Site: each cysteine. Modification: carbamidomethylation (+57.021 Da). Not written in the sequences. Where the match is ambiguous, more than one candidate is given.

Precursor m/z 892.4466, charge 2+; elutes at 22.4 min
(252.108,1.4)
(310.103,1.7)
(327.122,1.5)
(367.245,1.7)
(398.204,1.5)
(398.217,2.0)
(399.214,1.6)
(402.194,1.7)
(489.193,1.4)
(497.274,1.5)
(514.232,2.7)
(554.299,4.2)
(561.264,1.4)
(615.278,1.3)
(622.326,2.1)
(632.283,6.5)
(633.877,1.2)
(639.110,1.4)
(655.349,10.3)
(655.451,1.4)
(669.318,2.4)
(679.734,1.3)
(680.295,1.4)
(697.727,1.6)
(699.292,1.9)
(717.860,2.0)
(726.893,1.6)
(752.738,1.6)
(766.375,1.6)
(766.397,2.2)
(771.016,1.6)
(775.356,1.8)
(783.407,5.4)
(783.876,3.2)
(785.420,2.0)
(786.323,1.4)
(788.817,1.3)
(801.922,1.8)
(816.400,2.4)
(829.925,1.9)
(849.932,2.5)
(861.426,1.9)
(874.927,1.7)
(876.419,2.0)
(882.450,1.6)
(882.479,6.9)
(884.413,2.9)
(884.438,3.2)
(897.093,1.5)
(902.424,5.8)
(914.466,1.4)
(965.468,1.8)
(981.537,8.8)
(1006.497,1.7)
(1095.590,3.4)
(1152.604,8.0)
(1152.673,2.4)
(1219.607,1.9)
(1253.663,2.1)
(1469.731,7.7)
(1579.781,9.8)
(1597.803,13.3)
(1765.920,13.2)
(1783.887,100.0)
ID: SVQSETGNVVQTGVHNK (prob. 99%)
Modified residues: none
Molecular formula: C73H122N24O28
Calculated monoisotopic mass: 1782.8860 Da
Bond coverage: 13 of 16
Measured neutral mass: 1782.879 Da
Residues the ladder does not order: S1-V2, H15-K17
Fragment assignments: 398.217 y3 | 497.274 y4 | 554.299 y5 | 655.349 y6 | 783.407 y7 | 882.479 y8 | 981.537 y9 | 1095.590 y10 | 1152.604 y11 | 1253.663 y12 | 1469.731 y14 | 1597.803 y15 | 402.194 b4 | 632.283 b6 | 902.424 b9 | 766.375 y7-NH3 | 1579.781 y15-H2O | 786.323 b8-NH3 | 884.413 b9-H2O | 1783.887 parent

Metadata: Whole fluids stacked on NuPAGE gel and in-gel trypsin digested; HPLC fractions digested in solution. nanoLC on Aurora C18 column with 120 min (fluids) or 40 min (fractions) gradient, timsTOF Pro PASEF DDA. For digestion, trypsin was used. The instrument used was timsTOF Pro.